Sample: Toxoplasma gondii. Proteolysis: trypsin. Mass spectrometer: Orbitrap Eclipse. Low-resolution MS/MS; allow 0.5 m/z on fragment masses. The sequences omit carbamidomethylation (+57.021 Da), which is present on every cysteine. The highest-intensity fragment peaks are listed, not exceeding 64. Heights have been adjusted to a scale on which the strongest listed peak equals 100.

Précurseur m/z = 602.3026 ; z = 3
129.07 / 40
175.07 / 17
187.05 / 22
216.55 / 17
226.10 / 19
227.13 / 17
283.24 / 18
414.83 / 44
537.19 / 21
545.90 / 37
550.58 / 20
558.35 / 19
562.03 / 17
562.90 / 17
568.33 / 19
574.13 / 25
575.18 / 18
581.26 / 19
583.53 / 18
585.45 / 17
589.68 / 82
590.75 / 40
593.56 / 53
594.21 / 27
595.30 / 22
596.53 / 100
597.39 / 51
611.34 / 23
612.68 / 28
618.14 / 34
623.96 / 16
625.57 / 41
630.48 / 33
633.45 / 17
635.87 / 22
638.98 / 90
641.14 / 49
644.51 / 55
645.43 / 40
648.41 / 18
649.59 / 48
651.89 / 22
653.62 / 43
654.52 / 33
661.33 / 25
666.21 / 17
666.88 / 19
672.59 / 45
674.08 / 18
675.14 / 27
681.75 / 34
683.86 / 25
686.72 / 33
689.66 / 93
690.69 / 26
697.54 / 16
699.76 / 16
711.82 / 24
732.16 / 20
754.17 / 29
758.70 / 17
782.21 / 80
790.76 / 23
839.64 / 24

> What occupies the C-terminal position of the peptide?
Arginine (R)

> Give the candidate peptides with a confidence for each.
QNGQTVSFDAISERPR
ID confidence: near certain, 99%

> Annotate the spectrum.
  175.07 y1
  226.10 b2-NH3
  414.83 y7²⁺
  545.90 y9²⁺
  581.26 b11²⁺
  589.68 y10²⁺
  596.53 parent-H2O³⁺
  611.34 b6-NH3
  638.98 y11²⁺
  644.51 y5
  689.66 y12²⁺ or b13²⁺
  782.21 y14²⁺